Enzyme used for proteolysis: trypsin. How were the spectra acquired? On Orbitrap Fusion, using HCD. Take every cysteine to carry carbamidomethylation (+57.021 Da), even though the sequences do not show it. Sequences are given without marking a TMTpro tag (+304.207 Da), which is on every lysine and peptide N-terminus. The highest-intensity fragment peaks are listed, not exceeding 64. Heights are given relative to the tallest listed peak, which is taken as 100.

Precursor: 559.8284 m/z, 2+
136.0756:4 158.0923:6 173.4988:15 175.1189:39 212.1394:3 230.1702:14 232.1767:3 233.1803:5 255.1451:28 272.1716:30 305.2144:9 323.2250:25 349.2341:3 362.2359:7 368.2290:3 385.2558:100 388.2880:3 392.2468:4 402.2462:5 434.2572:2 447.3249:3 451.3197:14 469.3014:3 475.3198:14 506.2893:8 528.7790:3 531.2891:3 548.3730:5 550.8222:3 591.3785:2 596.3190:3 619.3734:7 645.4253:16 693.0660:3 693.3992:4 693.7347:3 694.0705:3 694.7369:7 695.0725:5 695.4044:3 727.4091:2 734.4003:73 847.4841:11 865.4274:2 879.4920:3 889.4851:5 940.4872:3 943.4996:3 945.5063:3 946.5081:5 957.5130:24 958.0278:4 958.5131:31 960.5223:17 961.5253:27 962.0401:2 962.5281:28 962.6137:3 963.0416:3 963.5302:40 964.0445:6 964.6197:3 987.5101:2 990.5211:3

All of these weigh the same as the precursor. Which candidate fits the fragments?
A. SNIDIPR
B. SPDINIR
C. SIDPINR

A. Matches (b and y ions) = 9 for A, 4 for B and 4 for C.

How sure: 0.99
Matched peaks:
158.09	y1-NH3
175.12	y1
255.15	y2-NH3
272.17	y2
305.21	whole tag
368.23	y3-NH3
385.26	y3
392.25	b1
506.29	b2
550.82	parent-H2O 2+
591.38	a3
619.37	b3
727.41	y6
734.40	b4
847.48	b5